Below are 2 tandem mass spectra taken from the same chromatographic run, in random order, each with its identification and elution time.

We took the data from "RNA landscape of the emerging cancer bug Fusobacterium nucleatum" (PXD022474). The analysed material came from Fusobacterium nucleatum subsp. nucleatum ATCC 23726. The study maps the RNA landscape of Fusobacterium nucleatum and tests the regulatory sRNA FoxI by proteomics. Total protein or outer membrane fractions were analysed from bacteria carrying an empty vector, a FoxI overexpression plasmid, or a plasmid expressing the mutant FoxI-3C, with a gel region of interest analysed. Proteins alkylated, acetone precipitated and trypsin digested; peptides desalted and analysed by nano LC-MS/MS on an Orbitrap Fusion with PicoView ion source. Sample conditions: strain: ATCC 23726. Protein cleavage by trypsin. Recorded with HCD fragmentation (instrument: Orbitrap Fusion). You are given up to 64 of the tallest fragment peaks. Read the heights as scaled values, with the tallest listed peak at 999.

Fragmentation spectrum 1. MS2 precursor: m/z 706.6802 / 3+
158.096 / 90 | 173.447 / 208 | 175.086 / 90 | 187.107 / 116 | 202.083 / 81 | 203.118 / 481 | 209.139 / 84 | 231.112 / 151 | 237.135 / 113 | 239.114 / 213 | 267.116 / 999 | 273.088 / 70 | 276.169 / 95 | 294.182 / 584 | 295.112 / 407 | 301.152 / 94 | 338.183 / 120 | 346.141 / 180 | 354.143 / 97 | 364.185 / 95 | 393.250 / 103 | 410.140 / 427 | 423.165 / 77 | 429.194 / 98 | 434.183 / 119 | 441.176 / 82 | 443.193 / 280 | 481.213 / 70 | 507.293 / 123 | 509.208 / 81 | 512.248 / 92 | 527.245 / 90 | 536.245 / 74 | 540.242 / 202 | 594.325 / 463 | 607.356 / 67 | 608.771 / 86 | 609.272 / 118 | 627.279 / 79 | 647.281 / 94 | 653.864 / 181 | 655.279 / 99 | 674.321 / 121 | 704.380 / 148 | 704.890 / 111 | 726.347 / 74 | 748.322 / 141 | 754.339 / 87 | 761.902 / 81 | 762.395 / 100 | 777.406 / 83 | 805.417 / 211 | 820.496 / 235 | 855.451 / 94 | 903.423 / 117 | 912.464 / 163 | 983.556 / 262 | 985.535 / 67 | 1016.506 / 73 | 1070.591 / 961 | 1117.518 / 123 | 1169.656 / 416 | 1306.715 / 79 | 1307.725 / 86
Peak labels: {"y2 +FK": 294.182, "y3 +V": 393.250, "y4 +N": 507.293, "y5 +S": 594.325, "y7 +LI": 820.496, "y8 +Y": 983.556, "y9 +S": 1070.591, "y10 +V": 1169.656, "y11 +H": 1306.715, "y11^2": 653.864, "y12^2 +T": 704.380, "y13^2 +N[+0.9840]": 761.902, "y14^2 +S": 805.417, "y16^2 +DV": 912.464, "b2 +M[+15.9949]F": 295.112, "b3 +D": 410.140, "b4 +V": 509.208, "y2-H2O": 276.169, "b2-CH4SO": 231.112, "b3-CH4SO": 346.141, "b13-NH3^2": 754.339, "a2": 267.116, "a4": 481.213, "internal-VS": 187.107, "internal-SN": 202.083, "internal-HV-CO": 209.139, "internal-HV": 237.135, "internal-TH": 239.114, "internal-SNV": 301.152, "internal-THV": 338.183, "internal-N[+0.9840]TH": 354.143, "internal-SYL": 364.185, "internal-SN[+0.9840]TH": 441.176, "y11 13C": 1307.725}
Candidates:
1. M[+15.9949]FDVSN[+0.9840]THVSYLISNVFK [98%]
tR = 35.4 min

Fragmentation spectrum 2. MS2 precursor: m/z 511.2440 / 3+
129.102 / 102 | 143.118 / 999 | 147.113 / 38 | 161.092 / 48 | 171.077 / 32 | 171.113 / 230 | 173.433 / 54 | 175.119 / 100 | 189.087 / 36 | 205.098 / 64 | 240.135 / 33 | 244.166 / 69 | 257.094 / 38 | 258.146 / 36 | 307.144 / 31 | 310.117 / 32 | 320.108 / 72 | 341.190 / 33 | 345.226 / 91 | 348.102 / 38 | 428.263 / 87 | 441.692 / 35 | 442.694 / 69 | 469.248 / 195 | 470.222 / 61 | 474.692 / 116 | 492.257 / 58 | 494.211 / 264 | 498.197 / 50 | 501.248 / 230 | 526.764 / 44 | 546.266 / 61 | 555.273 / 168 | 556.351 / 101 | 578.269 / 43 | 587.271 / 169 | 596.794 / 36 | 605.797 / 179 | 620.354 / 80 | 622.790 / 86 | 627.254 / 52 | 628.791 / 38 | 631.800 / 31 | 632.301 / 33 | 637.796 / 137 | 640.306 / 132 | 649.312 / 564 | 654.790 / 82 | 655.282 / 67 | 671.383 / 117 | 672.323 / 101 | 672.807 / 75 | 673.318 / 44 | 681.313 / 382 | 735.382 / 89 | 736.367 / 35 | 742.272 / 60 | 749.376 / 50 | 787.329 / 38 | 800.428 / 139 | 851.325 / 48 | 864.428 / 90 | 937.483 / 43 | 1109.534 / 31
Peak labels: {"y1 +R": 175.119, "y3 +GI": 345.226, "y4 +M[+15.9949]": 492.257, "y5 +K": 620.354, "y6 +D": 735.382, "y7 +E": 864.428, "y8^2 +H": 501.248, "y10^2 +GN[+0.9840]": 587.271, "y11^2 +T": 637.796, "y12^2 +S": 681.313, "b2 +GL": 171.113, "b3 +S": 258.146, "y4-CH4SO": 428.263, "y6-CH4SO": 671.383, "y7-CH4SO": 800.428, "y8-CH4SO": 937.483, "y8-CH4SO^2": 469.248, "y10-CH4SO": 1109.534, "y10-CH4SO^2": 555.273, "y10-H2O^2": 578.269, "y11-CH4SO^2": 605.797, "y11-H2O^2": 628.791, "y12-CH4SO^2": 649.312, "y12-NH3^2": 672.807, "b3-H2O": 240.135, "a2": 143.118, "internal-ST-CO": 161.092, "internal-ST-H2O": 171.077, "internal-ST": 189.087, "internal-GN[+0.9840]H": 310.117}
Candidates:
1. GLSTGN[+0.9840]HEDKM[+15.9949]GIR [98%]
tR = 16.7 min